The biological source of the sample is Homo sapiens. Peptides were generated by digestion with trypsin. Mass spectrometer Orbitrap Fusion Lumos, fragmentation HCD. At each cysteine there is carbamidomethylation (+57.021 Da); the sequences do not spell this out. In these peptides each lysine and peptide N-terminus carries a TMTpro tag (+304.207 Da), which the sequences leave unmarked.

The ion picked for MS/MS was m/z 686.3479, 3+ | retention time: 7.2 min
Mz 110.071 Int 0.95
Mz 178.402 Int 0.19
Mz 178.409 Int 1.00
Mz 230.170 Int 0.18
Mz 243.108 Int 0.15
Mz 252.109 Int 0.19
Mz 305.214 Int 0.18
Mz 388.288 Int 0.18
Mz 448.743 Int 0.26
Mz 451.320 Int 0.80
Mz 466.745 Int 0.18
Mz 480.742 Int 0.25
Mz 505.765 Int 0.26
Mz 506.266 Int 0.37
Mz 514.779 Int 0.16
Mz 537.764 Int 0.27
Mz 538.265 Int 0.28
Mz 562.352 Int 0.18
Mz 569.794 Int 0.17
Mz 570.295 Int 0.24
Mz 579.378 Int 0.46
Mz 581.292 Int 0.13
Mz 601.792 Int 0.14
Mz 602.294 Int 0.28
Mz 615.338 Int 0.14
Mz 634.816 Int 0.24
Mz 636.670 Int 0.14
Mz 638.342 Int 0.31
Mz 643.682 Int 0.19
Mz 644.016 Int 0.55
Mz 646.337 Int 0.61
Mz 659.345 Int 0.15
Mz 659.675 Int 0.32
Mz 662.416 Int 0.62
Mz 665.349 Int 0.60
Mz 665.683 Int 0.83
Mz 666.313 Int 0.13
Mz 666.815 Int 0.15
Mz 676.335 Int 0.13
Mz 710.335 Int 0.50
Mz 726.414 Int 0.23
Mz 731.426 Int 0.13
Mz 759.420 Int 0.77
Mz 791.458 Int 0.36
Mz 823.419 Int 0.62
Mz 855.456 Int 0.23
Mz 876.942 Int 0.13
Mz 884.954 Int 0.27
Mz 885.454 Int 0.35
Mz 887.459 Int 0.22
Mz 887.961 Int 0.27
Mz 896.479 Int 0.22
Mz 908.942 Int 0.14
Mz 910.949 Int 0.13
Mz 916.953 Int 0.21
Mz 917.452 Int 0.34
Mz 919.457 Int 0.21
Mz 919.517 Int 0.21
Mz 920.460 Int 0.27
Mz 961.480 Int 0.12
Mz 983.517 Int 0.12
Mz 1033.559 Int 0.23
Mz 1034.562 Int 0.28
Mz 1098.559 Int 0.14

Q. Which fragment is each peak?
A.
451.320 y1
579.378 y2
726.414 y3
855.456 y4
983.517 y5
581.292 b2
710.335 b3
823.419 b4
480.742 b5²⁺
537.764 b6²⁺
601.792 b7²⁺
666.313 b8²⁺
562.352 y2-NH3
662.416 y3-CH4SO
791.458 y4-CH4SO
919.517 y5-CH4SO
1033.559 y6-CH4SO
665.349 y8-H2O²⁺
646.337 b3-CH4SO
759.420 b4-CH4SO
896.479 b5-CH4SO
110.071 imm H
305.214 tag ion
538.265 b6²⁺ isotope
666.815 b8²⁺ isotope
1034.562 y6-CH4SO isotope

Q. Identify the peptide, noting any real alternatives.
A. {"M[Oxidation]EELHNQEM[Oxidation]QK": "near certain, 99%"}

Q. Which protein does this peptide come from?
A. Splicing factor, proline- and glutamine-rich (SFPQ, P23246), residues 549 to 559.

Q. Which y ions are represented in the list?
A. y1, y2, y3, y4 and y5.

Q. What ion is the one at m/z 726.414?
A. That peak, m/z 726.414, is y3: the last 3 residues (MQK), charge 1+.